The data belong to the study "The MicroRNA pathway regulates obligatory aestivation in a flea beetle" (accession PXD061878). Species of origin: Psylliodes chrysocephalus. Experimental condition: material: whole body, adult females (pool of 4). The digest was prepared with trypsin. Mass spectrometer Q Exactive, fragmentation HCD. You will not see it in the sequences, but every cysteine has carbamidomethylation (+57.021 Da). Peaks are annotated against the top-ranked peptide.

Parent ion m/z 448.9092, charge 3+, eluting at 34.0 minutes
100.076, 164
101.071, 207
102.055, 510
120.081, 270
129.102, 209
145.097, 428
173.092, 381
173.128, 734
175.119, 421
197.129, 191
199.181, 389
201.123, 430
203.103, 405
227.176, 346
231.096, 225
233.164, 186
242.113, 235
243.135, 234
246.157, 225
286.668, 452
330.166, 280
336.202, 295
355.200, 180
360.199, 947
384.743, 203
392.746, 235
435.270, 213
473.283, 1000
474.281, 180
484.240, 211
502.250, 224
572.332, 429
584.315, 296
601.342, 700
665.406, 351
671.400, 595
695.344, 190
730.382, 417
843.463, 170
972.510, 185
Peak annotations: 101.07 immonium Q, 102.06 immonium E, 145.10 a2, 173.09 b2, 173.13 int. SI-CO, 175.12 y1, 201.12 int. SI, 242.11 b3-H2O, 243.14 int. IE, 246.16 y2, 330.17 int. SIE, 355.20 b4-H2O, 360.20 y3, 473.28 y4, 484.24 b5-H2O, 502.25 b5, 584.32 y5-NH3, 601.34 y5, 730.38 y6, 843.46 y7, 972.51 y8
Possible peptides:
- ATSIEIEQLNAR - 99%
Mods: none; Calculated mass: 1343.7045 Da; Error: +0.9 ppm; Share of listed intensity explained: 60%; Bonds covered: 9 of 11; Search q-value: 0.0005; From protein: Paramyosin (PSYICH_LOCUS13448, A0A9P0GES1); Organism: Psylliodes chrysocephalus